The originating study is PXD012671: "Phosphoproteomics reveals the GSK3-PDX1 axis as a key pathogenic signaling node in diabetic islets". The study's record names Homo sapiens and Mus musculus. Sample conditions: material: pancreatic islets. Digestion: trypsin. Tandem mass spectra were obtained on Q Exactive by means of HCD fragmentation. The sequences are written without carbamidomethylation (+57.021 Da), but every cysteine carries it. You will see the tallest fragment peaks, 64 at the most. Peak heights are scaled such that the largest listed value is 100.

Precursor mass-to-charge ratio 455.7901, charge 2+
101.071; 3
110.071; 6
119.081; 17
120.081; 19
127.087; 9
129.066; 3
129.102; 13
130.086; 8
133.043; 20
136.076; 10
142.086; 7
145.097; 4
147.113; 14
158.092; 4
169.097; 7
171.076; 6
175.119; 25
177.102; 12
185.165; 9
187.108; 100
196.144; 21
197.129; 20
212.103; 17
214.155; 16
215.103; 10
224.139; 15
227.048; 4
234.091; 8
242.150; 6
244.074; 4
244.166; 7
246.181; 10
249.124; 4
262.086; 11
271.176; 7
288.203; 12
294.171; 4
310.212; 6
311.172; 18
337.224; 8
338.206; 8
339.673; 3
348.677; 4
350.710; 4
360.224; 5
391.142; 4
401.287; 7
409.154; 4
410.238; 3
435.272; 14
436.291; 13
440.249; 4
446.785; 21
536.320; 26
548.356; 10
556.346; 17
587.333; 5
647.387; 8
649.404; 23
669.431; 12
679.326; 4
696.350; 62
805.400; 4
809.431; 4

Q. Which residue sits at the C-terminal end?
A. Lysine, K.

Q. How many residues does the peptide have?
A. Number of residues: 8.

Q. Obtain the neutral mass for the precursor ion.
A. The neutral mass is 909.566 Da, from (m/z − 1.00728) × 2.

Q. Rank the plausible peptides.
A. QLIVPNVK - 0.99

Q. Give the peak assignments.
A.
ion	m/z
a1	101.071
y1-H2O	129.102
y1-NH3	130.086
y1	147.113
a2	214.155
b2-H2O	224.139
b2	242.150
y2	246.181
int(IVP)	310.212
int(VPN)	311.172
b3-H2O	337.224
b3-NH3	338.206
y3	360.224
int(VPNV)	410.238
b4-H2O	436.291
y4-NH3	440.249
precursor-H2O 2+	446.785
y5	556.346
b6-H2O	647.387
y6	669.431
Likely interfering peptide: TCTFILR (2+), giving y1 175.119, b2 262.086, y2 288.203, y3 401.287, y4 548.356, y5 649.404, y6 809.431